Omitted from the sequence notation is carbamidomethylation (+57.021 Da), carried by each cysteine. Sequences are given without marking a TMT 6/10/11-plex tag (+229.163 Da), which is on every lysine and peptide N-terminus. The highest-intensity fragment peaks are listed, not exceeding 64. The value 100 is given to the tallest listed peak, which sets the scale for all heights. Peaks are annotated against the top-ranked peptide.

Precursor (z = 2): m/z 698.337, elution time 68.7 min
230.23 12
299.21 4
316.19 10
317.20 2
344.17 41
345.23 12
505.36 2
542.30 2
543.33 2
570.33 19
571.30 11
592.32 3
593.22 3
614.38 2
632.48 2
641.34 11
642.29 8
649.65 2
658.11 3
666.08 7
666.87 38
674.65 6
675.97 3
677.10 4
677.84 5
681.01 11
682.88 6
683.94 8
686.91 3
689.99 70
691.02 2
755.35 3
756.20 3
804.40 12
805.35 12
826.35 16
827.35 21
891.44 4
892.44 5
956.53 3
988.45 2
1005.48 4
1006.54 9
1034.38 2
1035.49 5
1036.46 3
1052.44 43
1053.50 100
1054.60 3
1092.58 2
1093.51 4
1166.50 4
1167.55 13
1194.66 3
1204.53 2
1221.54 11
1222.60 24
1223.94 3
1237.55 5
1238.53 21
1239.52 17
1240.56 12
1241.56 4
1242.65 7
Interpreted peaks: {"505.36": "y4", "592.32": "y5", "755.35": "y6", "826.35": "y7", "1052.44": "y9", "344.17": "b1", "570.33": "b3", "641.34": "b4", "804.40": "b5", "891.44": "b6", "1005.48": "b7", "1092.58": "b8", "1221.54": "b9", "1034.38": "y9-H2O", "1035.49": "y9-NH3", "988.45": "b7-NH3", "1204.53": "b9-NH3", "316.19": "a1", "542.30": "a3", "1036.46": "y9-NH3+i"}
Top hit: NPEAYSNSER
Confidence: 0.99
Next best: none
PTMs: only the fixed ones
Monoisotopic mass: 1394.6629 Da
Intensity explained: 29%
Bond coverage: 8 of 9
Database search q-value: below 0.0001
Protein: Xylulose kinase (Xylb, Q3MIF4)
Residues: 183-192
Residues the ladder does not order: P2-E3

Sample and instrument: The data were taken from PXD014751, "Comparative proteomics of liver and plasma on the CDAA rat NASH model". The material is from Rattus norvegicus. Conditions of this sample: strain: Han Wistar (RjHan:WI); time: 12 weeks on diet; diet: CDAA and CSAA animals mixed in one TMT plex. Digestion protease: trypsin. Acquisition: CID on Orbitrap Fusion Lumos. Fragment m/z values are accurate only to about 0.5.